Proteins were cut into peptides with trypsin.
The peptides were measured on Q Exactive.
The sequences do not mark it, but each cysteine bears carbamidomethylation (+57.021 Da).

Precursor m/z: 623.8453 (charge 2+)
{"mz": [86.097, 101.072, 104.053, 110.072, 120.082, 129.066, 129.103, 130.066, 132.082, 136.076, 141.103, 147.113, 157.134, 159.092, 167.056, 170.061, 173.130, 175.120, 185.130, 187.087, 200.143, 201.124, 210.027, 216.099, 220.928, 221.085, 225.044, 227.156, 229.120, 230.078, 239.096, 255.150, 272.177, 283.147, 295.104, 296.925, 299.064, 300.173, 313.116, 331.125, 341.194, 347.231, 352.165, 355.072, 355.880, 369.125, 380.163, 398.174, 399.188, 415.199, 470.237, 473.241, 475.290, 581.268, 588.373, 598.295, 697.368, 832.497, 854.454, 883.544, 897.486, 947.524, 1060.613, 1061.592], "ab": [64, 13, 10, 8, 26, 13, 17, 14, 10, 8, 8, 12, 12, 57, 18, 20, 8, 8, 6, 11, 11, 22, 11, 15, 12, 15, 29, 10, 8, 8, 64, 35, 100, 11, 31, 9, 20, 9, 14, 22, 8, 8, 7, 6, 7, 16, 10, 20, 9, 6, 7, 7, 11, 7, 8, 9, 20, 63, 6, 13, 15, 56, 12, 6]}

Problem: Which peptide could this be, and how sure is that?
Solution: WIDPFLQTVK (0.99)

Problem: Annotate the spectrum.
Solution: 86.097 (immonium L/I), 101.072 (immonium Q), 120.082 (immonium F), 129.103 (y1-H2O), 147.113 (y1), 159.092 (immonium W), 272.177 (a2), 300.173 (b2), 347.231 (y3), 415.199 (b3), 473.241 (internal IDPF), 475.290 (y4), 588.373 (y5), 832.497 (y7), 947.524 (y8), 1060.613 (y9)

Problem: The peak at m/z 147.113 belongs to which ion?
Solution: Assignment for m/z 147.113: y1, i.e. the last residue (K), charge 1+.